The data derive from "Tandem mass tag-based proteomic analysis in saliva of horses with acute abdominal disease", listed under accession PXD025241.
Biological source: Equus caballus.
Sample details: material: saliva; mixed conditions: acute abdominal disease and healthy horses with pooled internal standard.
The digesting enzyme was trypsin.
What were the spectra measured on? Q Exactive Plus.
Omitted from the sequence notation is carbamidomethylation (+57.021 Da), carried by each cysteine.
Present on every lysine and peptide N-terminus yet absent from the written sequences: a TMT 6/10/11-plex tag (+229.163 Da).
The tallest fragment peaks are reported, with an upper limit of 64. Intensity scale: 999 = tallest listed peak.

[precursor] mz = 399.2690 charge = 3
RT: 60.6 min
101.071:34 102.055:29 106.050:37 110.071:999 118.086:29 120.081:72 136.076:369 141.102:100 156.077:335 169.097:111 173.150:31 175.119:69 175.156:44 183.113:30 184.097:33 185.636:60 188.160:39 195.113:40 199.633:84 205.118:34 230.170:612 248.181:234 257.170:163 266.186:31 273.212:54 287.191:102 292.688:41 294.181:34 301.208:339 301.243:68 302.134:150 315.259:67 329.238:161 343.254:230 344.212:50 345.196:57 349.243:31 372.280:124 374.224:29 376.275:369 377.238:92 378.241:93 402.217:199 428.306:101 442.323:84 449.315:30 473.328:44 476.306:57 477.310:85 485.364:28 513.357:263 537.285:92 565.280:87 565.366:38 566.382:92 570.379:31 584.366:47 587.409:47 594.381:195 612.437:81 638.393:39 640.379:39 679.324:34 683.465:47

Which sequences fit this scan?
VALVAHK
Posterior probability: 95%

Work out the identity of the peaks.
- H immonium, 110.071
- tag ion, 230.170
- y2^2, 257.170
- y3^2, 292.688
- a1, 301.243
- b1, 329.238
- a2, 372.280
- y1, 376.275
- a3, 485.364
- b3, 513.357
- y3, 584.366
- b5, 683.465

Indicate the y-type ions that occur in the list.
y1, y2 and y3.